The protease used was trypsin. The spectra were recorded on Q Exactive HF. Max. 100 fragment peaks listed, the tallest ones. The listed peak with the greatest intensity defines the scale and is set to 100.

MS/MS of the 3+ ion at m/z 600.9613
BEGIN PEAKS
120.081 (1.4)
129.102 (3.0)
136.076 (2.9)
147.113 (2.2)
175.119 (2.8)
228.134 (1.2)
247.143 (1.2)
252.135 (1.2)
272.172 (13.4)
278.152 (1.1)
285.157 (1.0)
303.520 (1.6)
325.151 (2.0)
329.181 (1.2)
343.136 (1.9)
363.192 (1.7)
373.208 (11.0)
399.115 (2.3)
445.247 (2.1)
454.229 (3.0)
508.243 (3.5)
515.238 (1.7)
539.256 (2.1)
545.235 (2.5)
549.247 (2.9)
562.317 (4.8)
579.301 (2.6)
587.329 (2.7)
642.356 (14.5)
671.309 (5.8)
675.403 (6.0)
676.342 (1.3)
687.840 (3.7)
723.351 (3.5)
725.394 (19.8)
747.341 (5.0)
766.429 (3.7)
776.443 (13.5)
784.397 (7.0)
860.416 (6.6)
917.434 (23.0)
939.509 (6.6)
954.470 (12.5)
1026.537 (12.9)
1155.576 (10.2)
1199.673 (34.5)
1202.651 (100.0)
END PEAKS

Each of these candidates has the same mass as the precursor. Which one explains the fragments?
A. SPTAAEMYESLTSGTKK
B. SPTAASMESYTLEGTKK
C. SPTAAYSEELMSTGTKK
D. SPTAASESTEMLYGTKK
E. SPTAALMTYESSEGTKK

B, i.e. SPTAASMESYTLEGTKK.

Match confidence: secure
Ions assigned:
129.102 y1-H2O
136.076 imm Y
147.113 y1
515.238 b6
562.317 y5
675.403 y6
776.443 y7
939.509 y8
1026.537 y9
1155.576 y10